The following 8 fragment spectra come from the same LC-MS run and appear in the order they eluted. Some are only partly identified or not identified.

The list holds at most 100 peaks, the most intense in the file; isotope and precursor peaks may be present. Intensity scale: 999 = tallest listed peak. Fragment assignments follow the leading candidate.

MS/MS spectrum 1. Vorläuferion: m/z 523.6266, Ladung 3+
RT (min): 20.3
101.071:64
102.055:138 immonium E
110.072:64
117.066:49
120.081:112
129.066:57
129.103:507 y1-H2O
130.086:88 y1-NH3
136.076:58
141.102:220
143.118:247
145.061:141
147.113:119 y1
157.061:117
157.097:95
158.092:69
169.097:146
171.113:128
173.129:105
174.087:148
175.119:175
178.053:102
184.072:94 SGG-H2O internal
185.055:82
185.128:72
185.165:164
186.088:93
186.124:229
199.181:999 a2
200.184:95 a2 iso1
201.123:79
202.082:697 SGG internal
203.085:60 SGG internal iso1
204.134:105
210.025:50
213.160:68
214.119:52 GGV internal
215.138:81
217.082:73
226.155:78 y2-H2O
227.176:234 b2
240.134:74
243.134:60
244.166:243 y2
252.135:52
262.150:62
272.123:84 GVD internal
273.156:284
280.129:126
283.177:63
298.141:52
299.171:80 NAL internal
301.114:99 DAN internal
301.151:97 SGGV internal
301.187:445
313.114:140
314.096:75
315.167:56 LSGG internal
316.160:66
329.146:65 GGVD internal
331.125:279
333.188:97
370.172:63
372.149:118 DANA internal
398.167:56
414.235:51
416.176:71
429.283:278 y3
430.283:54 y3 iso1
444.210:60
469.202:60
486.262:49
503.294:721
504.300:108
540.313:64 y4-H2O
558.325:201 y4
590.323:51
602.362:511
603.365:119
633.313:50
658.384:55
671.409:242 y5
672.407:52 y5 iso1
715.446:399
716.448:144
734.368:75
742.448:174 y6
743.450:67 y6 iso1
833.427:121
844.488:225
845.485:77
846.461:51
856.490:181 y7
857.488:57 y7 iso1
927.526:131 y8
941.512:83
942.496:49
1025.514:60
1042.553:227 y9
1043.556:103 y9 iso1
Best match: LLSGGVDANALEK[+57.0215]PK (moderate)

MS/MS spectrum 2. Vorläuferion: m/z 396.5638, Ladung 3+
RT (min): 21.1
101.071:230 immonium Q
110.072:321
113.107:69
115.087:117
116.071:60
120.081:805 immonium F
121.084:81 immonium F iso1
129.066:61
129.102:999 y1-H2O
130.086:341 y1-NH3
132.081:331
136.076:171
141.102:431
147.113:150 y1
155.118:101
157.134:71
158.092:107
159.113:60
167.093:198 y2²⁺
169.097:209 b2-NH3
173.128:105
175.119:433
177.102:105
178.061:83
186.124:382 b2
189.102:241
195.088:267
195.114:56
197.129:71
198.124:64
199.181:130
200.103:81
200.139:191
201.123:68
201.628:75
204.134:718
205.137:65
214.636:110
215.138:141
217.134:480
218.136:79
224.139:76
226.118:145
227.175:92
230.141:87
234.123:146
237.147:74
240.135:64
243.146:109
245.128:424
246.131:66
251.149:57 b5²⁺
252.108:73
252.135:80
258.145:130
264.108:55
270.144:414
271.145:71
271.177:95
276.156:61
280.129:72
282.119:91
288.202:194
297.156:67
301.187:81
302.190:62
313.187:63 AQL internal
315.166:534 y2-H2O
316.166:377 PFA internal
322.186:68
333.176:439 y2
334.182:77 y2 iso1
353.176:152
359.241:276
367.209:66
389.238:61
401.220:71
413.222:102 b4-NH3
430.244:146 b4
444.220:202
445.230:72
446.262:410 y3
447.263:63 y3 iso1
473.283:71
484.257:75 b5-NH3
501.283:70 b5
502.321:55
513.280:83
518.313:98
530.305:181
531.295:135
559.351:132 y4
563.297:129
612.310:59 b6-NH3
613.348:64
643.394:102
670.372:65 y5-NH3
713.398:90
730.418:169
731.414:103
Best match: GKPFAQLLE[+57.0215]K (moderate)

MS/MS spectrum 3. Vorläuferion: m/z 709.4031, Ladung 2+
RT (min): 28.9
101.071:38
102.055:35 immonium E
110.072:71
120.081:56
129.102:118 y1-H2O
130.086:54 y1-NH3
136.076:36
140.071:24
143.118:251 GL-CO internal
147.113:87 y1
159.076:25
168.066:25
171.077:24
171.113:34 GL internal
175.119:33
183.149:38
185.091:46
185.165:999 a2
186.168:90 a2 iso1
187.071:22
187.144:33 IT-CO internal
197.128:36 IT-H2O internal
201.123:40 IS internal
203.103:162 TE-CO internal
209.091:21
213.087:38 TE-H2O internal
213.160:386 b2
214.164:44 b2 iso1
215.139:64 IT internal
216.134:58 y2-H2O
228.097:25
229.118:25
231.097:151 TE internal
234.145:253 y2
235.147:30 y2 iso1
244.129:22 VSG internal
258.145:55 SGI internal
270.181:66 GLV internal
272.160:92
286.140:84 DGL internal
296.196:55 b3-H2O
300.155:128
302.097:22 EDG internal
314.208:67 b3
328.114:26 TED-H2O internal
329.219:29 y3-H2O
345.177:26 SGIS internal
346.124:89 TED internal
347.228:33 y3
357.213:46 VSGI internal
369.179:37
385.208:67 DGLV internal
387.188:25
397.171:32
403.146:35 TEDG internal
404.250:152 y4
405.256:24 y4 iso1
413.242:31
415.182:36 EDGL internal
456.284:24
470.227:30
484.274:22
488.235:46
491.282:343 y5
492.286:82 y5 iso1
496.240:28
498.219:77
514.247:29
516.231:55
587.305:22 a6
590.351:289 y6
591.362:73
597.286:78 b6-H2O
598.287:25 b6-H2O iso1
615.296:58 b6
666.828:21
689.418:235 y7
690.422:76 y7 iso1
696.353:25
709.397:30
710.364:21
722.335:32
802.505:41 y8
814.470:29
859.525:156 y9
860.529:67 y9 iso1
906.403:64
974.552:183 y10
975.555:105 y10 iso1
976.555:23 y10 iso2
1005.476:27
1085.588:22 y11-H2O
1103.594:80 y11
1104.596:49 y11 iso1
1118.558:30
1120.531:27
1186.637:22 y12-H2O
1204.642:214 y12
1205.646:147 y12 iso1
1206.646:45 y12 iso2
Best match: VITEDGLVVSGISK isolated at M+1 (very strong)

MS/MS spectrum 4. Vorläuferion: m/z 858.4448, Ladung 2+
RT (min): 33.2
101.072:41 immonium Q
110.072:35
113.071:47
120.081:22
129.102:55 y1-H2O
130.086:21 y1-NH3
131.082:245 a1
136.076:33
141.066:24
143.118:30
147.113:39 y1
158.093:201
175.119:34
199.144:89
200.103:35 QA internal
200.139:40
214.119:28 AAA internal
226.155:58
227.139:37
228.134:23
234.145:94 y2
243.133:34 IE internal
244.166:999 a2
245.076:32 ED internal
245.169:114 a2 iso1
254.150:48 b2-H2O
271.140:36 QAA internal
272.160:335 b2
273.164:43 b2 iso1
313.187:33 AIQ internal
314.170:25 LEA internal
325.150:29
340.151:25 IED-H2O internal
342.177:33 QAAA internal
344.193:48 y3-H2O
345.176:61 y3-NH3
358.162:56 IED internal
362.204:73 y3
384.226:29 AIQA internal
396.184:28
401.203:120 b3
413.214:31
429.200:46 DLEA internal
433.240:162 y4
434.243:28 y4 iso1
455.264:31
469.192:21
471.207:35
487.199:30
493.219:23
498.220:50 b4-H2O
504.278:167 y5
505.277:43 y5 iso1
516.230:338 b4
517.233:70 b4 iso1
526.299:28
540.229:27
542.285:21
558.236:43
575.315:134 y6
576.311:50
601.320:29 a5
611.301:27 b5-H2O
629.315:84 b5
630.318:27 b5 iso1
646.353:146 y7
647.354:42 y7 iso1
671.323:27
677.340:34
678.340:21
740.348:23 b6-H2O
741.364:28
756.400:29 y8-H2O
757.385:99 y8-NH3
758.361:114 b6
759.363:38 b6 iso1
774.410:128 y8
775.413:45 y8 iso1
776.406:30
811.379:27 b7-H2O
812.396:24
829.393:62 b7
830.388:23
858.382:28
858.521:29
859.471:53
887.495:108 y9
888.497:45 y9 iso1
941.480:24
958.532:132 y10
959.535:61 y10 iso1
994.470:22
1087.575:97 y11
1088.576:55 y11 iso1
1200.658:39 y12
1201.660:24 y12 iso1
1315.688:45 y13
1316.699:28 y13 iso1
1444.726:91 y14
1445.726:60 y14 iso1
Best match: [+57.0215]-TIEDLEAIQAAAAQSK (moderate)

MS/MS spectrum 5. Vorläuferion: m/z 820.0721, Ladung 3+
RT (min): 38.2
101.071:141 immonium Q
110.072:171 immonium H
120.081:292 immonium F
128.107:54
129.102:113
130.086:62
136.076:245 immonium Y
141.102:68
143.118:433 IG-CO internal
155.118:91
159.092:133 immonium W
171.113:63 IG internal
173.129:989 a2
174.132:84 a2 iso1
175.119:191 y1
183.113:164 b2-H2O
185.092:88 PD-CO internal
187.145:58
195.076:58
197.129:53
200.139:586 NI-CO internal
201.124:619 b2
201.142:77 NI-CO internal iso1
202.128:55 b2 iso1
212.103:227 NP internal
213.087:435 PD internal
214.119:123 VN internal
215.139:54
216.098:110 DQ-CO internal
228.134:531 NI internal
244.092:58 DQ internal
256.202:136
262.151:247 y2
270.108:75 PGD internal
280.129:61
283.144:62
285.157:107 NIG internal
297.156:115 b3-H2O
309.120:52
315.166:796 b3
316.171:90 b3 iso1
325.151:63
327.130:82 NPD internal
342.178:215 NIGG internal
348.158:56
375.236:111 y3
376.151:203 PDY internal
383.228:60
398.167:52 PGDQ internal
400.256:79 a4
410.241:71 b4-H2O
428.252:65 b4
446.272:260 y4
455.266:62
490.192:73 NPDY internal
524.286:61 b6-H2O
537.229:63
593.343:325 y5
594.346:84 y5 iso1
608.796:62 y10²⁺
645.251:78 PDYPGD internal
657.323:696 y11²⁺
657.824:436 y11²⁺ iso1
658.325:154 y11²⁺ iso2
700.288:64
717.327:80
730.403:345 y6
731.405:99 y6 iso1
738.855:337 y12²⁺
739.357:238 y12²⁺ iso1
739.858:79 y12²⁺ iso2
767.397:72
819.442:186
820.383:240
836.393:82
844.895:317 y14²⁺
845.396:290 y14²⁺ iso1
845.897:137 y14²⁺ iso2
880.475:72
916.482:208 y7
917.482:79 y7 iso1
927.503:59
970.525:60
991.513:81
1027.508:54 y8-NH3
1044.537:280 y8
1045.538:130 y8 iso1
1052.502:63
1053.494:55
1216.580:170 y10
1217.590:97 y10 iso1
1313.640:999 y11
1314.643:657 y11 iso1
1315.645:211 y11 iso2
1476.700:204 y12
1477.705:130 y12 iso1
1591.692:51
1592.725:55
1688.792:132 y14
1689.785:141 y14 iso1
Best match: TVNIGGLNPDYPGDQWHFAISR isolated at M+1 (very strong)

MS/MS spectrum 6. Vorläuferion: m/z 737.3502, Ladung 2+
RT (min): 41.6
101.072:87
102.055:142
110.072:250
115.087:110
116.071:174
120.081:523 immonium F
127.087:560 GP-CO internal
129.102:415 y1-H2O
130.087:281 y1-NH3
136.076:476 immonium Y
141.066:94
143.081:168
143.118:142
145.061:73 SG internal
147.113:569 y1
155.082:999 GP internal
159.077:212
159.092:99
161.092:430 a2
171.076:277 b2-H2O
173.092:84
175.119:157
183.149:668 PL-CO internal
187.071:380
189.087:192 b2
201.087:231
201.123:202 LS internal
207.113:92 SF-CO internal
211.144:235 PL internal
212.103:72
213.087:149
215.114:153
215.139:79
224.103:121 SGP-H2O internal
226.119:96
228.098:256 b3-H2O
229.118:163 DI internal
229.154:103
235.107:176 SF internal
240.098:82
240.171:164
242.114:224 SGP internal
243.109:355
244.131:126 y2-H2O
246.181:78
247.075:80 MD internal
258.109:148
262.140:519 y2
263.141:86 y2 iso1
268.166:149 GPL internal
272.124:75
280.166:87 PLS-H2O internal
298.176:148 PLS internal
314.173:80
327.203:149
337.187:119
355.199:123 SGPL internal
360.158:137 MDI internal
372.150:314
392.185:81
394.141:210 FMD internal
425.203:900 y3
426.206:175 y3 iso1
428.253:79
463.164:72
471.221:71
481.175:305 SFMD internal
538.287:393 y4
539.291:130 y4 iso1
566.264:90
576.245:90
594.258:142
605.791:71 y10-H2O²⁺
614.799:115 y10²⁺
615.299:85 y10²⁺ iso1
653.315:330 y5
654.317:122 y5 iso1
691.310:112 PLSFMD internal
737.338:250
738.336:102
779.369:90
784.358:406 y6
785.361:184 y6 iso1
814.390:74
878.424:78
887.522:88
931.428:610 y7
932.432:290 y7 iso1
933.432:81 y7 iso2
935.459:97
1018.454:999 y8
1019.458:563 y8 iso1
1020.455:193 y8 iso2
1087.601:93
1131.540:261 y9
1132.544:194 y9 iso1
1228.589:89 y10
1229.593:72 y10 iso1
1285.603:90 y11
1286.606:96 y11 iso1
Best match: TSGPLSFMDIYDK (very strong)

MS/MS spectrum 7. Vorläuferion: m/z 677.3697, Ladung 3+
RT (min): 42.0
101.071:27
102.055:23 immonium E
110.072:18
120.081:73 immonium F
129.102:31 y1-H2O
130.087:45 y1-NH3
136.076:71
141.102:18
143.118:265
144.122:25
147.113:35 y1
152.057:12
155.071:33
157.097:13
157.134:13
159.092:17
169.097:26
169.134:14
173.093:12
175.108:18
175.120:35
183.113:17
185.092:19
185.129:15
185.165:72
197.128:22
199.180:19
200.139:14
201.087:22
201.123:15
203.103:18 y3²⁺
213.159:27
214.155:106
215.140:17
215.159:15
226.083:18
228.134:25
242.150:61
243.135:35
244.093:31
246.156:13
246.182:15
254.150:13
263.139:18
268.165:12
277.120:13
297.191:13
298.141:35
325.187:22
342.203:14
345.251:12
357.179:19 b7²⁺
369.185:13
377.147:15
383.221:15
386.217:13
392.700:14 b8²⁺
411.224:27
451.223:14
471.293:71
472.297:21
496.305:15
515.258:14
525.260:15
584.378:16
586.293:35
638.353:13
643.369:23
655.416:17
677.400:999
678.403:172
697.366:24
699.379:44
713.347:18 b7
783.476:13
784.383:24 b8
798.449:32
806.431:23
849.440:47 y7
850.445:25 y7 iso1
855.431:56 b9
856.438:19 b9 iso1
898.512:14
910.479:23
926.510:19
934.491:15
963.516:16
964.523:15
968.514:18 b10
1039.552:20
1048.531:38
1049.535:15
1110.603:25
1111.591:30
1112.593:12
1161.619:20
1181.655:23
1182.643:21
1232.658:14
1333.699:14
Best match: RLEDAGAAAIVLPSLFEEK isolated at M+1 (weak)

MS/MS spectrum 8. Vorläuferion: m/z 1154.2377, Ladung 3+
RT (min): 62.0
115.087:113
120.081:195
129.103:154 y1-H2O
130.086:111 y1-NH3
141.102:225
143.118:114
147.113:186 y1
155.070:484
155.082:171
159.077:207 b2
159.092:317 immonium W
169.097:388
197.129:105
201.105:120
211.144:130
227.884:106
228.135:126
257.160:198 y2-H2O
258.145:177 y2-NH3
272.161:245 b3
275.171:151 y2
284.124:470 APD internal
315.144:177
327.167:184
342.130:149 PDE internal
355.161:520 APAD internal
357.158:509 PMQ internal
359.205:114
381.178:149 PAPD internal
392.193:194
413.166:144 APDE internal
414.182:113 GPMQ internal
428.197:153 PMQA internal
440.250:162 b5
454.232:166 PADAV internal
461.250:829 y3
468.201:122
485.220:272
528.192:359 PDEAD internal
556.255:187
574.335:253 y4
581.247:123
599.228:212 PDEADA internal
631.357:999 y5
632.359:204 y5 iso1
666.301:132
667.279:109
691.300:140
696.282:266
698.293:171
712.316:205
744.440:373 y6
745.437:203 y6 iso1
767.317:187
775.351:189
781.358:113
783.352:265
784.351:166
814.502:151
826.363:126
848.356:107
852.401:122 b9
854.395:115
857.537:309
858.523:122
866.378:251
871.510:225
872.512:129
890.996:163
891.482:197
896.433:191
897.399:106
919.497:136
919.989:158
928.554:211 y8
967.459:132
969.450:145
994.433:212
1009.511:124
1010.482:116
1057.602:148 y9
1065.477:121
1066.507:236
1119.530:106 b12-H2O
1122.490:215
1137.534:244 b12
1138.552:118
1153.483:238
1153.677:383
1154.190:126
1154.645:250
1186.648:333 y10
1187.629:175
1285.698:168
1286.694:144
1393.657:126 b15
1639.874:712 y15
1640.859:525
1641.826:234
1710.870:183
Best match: SALPAPDEADAVQAGPMQAPADAVEEALLGIWQK isolated at M+1 (weak) / SALPAPDEADAVQAGPMQ[+0.9840]APADAVEEALLGIWQK (weak) / SALPAPDEADAVQ[+0.9840]AGPMQAPADAVEEALLGIWQK (very weak)
Either deamidation, or the instrument picked a heavier isotope.

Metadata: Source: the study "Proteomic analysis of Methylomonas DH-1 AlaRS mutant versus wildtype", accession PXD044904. The sample originates from Methylomonas sp. Cell lysate proteins (100 µg) in TEAB reduced with DTT, alkylated with IAA, trypsin-digested, desalted on Oasis HLB; nanoLC on PepMap C18 50 cm, 130 min gradient; Q Exactive Plus positive mode, data-dependent top 12. For digestion, trypsin was used. The measurements used Q Exactive Plus as the mass spectrometer and HCD for fragmentation.